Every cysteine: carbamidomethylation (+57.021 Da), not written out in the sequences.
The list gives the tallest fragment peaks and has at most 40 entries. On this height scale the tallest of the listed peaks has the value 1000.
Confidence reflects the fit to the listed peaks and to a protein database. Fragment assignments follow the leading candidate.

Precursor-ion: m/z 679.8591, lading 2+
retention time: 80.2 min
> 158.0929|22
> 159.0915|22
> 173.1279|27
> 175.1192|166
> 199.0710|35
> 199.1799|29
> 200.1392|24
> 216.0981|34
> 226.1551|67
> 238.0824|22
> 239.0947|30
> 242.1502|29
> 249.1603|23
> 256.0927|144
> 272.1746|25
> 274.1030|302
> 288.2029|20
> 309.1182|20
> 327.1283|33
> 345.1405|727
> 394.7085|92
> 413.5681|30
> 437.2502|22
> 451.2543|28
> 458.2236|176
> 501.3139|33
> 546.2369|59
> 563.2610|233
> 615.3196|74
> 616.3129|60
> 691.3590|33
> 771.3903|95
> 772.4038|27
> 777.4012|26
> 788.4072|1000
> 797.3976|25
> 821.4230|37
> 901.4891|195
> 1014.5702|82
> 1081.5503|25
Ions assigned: y1 175.1192, y7 901.4891, y8 1014.5702, b3 216.0981, b4 345.1405, b5 458.2236, y1-NH3 158.0929, b4-H2O 327.1283, int(GSE-H2O) 256.0927, int(GSE) 274.1030
Possible peptides:
* AGSELRAELEQR [80%]

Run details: Sample organism: Mus musculus. Lysates were immunoprecipitated with anti-phosphotyrosine beads, run on SDS-PAGE and digested in-gel with trypsin. Peptides were separated on a nanoLC C18 column (205 min gradient) and analysed on a Q Exactive in positive mode with data-dependent MS/MS. The sample: strain: conditionally immortalized mouse podocyte line; material: differentiated podocytes (cultured cells); treatment: dasatinib; dose: 2 µM; time: 1 h treatment; extract: phosphotyrosine immunoprecipitation, in-gel trypsin digest. The proteins underwent trypsin digestion. Tandem mass spectra were obtained on Q Exactive.